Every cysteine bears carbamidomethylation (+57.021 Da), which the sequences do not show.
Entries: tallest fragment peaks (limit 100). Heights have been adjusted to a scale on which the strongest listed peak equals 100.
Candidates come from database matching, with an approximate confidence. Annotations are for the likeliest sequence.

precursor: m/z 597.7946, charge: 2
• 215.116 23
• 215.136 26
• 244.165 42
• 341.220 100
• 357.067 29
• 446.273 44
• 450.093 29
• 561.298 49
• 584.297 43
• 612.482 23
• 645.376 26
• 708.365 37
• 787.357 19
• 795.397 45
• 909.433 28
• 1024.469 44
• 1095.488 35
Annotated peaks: 446.273 = y_3, 561.298 = y_4, 708.365 = y_5, 795.397 = y_6, 909.433 = y_7, 1024.469 = y_8, 1095.488 = y_9
First choice: VADNSFDAK(+72.02)R - 0.90
Calculated mass: 1193.5677 Da; Mass error: +5.8 ppm; Share of listed intensity explained: 44%; Bond coverage: 7 of 9; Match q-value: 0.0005; Source protein: Nucleolar and coiled-body phosphoprotein 1 (NOLC1, Q14978); Residues whose order the peaks leave open: A8-R10

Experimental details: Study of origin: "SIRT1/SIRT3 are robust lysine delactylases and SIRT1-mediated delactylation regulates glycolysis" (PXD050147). The analysed material came from Homo sapiens. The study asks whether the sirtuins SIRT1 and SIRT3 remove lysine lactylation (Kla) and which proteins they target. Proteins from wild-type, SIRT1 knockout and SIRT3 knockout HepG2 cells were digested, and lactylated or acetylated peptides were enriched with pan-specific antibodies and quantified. Proteolysis was carried out with trypsin. MS/MS on Q Exactive HF, fragmentation by HCD.